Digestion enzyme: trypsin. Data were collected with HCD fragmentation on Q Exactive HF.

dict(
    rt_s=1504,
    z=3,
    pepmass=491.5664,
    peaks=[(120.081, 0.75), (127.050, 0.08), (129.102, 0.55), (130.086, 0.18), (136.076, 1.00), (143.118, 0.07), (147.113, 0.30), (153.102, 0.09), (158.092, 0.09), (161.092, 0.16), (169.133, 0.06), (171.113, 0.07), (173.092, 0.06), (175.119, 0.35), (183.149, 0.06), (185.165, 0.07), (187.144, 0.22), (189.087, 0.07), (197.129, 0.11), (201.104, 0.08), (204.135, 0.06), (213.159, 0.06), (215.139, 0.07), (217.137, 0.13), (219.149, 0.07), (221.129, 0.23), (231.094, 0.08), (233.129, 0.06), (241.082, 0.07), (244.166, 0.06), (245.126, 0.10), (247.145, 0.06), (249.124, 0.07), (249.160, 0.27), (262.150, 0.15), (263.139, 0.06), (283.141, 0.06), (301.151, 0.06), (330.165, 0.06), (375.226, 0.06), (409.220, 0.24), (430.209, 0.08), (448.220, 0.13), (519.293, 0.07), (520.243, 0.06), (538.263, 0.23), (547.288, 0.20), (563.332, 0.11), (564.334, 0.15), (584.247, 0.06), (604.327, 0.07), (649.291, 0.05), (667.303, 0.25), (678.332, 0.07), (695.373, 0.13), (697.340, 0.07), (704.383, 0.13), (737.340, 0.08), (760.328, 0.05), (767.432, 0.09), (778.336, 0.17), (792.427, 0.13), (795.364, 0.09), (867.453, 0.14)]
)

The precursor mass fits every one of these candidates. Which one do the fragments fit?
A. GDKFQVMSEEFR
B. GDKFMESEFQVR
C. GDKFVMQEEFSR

Option: C; peptide: GDKFVMQEEFSR. Matching the b and y ions to the spectrum gives 4 for A, 3 for B and 10 for C.

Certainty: 0.99
Fragment annotation: immonium F (120.081) | y1 (175.119) | y5 (667.303) | y3 (409.220) | y4 (538.263) | b5 (547.288) | y6-17 (778.336) | y2 (262.150) | b4 (448.220) | y2-17 (245.126) | y6 (795.364) | y1-17 (158.092) | b4-18 (430.209) | a5 (519.293) | b6 (678.332) | b3 (301.151) | b3-18 (283.141) | y5-18 (649.291)